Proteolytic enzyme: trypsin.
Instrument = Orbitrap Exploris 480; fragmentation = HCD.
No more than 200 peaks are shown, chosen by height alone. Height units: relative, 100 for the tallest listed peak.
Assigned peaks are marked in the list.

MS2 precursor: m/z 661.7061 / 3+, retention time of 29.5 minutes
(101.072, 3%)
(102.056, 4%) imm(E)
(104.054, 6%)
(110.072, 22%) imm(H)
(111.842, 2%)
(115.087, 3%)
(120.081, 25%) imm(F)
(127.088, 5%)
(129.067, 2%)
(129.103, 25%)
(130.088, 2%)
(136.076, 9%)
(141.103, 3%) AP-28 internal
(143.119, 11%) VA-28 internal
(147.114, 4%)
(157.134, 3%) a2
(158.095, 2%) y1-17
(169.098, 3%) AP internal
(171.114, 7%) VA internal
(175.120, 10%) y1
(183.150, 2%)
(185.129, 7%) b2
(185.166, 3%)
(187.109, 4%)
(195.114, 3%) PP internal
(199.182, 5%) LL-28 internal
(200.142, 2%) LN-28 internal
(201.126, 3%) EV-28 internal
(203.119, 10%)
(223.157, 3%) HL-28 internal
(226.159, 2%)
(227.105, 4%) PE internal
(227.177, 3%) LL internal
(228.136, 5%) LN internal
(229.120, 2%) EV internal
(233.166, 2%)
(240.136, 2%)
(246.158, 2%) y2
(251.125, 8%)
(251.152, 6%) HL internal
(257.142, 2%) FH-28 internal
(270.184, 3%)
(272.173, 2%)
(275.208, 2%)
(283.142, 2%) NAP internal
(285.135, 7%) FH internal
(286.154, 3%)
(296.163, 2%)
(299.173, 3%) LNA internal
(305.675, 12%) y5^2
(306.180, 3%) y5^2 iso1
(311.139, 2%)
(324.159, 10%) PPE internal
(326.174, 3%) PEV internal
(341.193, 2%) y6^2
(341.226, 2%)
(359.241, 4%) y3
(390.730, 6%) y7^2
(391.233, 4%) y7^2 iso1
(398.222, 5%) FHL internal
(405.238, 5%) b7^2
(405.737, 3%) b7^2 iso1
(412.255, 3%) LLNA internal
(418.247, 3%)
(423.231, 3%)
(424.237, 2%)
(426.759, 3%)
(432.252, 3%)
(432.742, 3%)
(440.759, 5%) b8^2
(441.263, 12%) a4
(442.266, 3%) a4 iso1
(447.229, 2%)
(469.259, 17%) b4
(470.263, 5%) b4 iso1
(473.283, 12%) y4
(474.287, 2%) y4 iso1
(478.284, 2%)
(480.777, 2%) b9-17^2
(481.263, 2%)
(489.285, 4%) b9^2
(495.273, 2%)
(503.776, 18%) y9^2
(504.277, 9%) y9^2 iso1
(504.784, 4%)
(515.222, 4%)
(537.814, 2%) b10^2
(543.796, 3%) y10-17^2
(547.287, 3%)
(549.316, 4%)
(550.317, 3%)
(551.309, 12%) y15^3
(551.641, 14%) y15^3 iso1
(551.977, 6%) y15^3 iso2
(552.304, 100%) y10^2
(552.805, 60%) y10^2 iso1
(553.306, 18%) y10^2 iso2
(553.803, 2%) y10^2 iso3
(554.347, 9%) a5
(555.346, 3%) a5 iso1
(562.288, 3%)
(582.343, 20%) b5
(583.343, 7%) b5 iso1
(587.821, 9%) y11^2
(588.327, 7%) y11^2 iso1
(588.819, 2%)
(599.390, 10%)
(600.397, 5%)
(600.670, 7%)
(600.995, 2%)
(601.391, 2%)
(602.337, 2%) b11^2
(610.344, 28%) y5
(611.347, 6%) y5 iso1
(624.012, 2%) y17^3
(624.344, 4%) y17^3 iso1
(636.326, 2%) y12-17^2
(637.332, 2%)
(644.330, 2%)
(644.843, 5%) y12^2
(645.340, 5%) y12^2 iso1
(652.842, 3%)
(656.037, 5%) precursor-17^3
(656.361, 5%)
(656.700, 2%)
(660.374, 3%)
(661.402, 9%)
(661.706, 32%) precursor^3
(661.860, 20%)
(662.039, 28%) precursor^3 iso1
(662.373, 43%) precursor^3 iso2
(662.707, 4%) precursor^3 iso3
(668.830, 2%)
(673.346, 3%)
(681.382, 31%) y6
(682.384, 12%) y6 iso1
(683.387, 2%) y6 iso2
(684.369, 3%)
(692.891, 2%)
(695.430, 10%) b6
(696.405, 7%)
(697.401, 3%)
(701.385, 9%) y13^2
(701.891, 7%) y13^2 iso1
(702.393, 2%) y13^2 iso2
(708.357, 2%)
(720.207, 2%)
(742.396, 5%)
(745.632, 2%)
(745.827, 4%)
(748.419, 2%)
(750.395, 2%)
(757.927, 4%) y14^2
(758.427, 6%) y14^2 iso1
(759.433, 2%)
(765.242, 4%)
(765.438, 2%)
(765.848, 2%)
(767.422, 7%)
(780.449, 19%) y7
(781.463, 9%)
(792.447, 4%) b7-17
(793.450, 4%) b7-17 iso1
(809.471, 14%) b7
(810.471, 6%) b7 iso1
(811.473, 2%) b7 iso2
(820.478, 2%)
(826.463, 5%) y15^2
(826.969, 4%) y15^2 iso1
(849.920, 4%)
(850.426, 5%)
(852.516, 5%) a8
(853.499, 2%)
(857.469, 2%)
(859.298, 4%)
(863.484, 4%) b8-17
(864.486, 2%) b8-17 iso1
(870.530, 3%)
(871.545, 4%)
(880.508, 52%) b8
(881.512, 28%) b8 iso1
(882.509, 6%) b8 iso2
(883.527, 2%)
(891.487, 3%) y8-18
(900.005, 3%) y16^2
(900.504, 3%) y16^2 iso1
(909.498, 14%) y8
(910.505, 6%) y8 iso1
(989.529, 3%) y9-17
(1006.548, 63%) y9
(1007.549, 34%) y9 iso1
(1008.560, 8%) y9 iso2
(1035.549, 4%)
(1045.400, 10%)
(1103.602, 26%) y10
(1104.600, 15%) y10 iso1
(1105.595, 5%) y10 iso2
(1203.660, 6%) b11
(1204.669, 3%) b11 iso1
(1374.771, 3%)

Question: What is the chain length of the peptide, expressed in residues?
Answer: Number of residues: 18.

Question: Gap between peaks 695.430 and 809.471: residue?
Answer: The gap amounts to 114.041; the matching residue is asparagine (N) at residue mass 114.043.

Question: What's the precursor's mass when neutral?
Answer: Multiplying (m/z − 1.00728) by 3 gives a neutral mass of 1982.096 Da.

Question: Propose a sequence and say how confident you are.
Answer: {"LAFHLLNAPPEVAHNLAR": "secure, 99%"}